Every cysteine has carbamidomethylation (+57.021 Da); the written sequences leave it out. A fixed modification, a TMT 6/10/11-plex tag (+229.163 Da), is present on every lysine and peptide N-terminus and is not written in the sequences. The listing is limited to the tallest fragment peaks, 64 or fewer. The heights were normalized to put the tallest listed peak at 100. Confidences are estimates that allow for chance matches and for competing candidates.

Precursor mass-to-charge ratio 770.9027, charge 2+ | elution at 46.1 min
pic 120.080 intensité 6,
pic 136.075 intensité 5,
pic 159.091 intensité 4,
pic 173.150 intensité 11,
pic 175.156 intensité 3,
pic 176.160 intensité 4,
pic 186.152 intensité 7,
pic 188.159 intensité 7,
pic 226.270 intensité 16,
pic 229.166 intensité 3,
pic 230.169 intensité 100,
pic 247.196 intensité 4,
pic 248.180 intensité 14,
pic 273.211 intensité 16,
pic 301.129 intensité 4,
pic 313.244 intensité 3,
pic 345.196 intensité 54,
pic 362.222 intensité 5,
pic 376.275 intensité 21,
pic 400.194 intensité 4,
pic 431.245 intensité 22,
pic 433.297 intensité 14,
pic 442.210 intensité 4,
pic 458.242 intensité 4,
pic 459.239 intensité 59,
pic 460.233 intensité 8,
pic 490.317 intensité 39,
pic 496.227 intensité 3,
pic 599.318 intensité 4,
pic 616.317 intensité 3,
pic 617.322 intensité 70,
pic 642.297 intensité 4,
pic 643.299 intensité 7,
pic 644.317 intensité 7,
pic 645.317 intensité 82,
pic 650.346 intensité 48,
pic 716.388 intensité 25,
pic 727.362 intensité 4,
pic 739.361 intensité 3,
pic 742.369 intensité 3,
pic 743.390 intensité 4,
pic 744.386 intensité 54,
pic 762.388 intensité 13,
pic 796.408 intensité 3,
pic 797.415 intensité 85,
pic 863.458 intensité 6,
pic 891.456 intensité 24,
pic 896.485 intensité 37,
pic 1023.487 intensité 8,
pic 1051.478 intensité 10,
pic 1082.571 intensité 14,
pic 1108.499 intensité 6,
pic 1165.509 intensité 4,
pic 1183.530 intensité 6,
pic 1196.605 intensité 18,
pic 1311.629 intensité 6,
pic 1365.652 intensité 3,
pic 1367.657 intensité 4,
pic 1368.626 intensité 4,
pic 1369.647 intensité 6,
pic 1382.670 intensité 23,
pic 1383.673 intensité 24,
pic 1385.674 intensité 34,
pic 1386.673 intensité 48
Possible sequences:
1. DNWVFCGGK - firm
Mods: only the fixed ones | Chemical formula: C64[13C]8H107N15[15N]2O18S | Monoisotopic mass: 1539.7910 Da | Backbone bonds with an ion: 8 of 8 | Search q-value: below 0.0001 | Protein: Protein FAM3C (FAM3C, Q92520) | Species: Homo sapiens | Precursor neutral mass: 1539.791 Da | Order not shown by the fragments: none
Explained peaks:
  120.080 imm F
  159.091 imm W
  230.169 cleaved tag
  301.129 internal NW
  345.196 b1
  376.275 y1
  400.194 internal NWV
  431.245 a2
  433.297 y2
  442.210 b2-NH3
  459.239 b2
  490.317 y3
  617.322 a3
  645.317 b3
  650.346 y4
  716.388 a4
  727.362 b4-NH3
  744.386 b4
  762.388 precursor-NH3(2+)
  797.415 y5
  863.458 a5
  891.456 b5
  896.485 y6
  1023.487 a6
  1051.478 b6
  1082.571 y7
  1108.499 b7
  1196.605 y8

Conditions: Sample organism: Homo sapiens. Sample conditions: strain: SaOS-2; material: osteosarcoma cells; tmt mix: MST4 overexpression and empty vector control, three replicates each. Digestion protease: trypsin. Acquisition: HCD on Orbitrap Fusion.